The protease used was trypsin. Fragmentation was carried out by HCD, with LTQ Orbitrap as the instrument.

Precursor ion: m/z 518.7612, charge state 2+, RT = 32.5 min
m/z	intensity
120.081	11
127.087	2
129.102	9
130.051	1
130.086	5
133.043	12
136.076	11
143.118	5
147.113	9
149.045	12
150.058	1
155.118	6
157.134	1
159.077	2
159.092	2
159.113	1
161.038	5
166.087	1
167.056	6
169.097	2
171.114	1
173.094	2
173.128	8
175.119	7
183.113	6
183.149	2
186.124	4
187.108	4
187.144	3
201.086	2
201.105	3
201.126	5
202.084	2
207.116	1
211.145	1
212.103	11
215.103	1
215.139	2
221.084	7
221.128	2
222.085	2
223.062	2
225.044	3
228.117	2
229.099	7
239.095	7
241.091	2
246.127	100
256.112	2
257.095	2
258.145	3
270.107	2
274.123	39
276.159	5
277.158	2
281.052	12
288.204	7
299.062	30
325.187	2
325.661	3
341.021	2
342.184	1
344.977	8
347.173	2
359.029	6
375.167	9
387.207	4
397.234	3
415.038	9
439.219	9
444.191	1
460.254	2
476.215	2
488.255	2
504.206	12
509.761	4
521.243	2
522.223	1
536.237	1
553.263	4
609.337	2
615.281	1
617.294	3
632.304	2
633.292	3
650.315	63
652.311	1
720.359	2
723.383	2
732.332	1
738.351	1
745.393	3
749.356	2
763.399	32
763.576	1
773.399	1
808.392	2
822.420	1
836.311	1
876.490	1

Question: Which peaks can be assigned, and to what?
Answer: 147.113 is y1+ | 276.159 is y2+ | 439.219 is y3+ | 553.263 is y4+ | 650.315 is y5+ | 325.661 is y5++ | 763.399 is y6+ | 876.490 is y7+ | 274.123 is b2+ | 387.207 is b3+ | 129.102 is y1-H2O+ | 130.086 is y1-NH3+ | 258.145 is y2-H2O+ | 536.237 is y4-NH3+ | 632.304 is y5-H2O+ | 633.292 is y5-NH3+ | 745.393 is y6-H2O+ | 256.112 is b2-H2O+ | 133.043 is a1+ | 246.127 is a2+ | 183.149 is internal IP-CO | 211.145 is internal IP | 212.103 is internal PN | 325.187 is internal IPN | 375.167 is internal PNY | 488.255 is internal IPNY | 504.206 is internal PNYE | 136.076 is immonium Y

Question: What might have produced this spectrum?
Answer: {"C(+57.02)IIPNYEK": "very strong, 99%"}

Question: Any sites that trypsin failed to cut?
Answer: No site was missed.

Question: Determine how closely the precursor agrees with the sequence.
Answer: Calculation gives m/z 518.7602, hence an error of +1.9 ppm.

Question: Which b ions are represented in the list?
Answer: b2 and b3.

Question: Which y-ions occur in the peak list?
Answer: y1, y2, y3, y4, y5, y6 and y7.